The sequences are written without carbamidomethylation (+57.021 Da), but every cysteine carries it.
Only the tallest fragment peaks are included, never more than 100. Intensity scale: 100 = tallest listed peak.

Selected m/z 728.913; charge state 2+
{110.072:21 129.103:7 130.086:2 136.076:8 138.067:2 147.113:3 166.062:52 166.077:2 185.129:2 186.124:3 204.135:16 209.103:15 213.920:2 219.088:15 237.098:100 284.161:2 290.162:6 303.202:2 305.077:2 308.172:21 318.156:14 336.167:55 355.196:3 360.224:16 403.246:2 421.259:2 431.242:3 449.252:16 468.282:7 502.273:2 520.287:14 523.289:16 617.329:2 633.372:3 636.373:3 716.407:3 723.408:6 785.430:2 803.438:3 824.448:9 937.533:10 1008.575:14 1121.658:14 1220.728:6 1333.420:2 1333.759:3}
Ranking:
  (+27.99)-HAVIALTSIYGVGK (fairly confident, 85%)
PTMs: formylation on the N-terminus; Chemical formula: C67H109N17O19; Theoretical neutral mass: 1455.8086 Da; Matched intensity: 93%; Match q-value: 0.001; Observed mass: 1455.811 Da
Fragment annotation: 110.07 (imm. H); 129.10 (y1-H2O); 130.09 (y1-NH3); 136.08 (imm. Y); 138.07 (a1); 147.11 (y1); 166.06 (b1); 185.13 (internal IA); 186.12 (y2-H2O); 204.14 (y2); 209.10 (a2); 219.09 (b2-H2O); 237.10 (b2); 303.20 (y3); 308.17 (a3); 318.16 (b3-H2O); 336.17 (b3); 360.22 (y4); 421.26 (a4); 431.24 (b4-H2O); 449.25 (b4); 502.27 (b5-H2O); 520.29 (b5); 523.29 (y5); 633.37 (b6); 636.37 (y6); 716.41 (b7-H2O); 723.41 (y7); 803.44 (b8-H2O); 824.45 (y8); 937.53 (y9); 1008.58 (y10); 1121.66 (y11); 1220.73 (y12)

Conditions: Digestion enzyme: trypsin. Fragmentation method: HCD.